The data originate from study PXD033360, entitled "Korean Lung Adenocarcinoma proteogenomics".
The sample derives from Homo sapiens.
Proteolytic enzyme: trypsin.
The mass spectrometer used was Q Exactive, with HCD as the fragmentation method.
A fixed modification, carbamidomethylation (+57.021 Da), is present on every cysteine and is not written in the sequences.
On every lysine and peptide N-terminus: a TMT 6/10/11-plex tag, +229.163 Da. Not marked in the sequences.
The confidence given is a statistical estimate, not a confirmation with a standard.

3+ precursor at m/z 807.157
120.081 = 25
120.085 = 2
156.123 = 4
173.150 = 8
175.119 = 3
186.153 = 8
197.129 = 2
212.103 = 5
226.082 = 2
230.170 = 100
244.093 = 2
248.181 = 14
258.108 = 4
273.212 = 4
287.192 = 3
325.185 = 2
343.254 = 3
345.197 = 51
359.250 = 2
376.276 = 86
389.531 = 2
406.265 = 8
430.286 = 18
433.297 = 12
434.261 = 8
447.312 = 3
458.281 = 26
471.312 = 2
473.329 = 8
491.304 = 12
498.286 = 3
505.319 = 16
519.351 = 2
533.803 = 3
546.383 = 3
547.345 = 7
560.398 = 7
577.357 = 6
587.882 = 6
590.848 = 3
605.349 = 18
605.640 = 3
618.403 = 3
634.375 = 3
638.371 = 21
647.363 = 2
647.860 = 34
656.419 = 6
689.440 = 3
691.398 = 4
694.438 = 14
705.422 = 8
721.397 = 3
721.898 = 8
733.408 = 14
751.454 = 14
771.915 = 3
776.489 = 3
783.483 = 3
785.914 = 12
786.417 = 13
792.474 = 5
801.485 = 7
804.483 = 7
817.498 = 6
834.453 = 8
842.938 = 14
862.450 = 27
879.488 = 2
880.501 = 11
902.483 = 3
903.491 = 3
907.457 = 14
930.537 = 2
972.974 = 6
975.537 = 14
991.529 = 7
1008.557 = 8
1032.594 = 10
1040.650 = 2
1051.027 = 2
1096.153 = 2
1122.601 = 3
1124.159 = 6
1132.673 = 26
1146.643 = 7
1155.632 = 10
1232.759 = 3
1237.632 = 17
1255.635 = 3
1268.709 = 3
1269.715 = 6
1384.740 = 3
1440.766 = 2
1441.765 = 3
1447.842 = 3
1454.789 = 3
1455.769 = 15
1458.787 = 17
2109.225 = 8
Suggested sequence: GFLSGLLDNVKQELAK - 99%
Matched intensity: 35%
Cleavages seen: 14 of 15
Protein match: Mitochondrial import inner membrane translocase subunit TIM44 (TIMM44, O43615)
Measured neutral mass: 2418.449 Da
Order not fixed by the main ion series: L7-D8
Explained peaks:
120.081: Imm-F
230.170: cleaved tag
287.192: b1
359.250: y1-NH3
376.276: y1
406.265: a2
430.286: y2-NH3
434.261: b2
447.312: y2
519.351: a3
547.345: b3
560.398: y3
587.882: y6 2+
634.375: b4
689.440: y4
691.398: b5
694.438: y8 2+
776.489: a6
801.485: parent-NH3 3+
804.483: b6
817.498: y5
930.537: b13 2+
1032.594: b8
1146.643: b9
Probably co-isolated: DIFQEIFDK, 2+, precursor 806.95. Ions: b2 458.281, y2 491.304, b3 605.349, y3 638.371, b4 733.408, y4 751.454, b5 862.450, y5 880.501, b6 975.537, y6 1008.557, b7 1122.601, y7 1155.632, b8 1237.632, y8 1268.709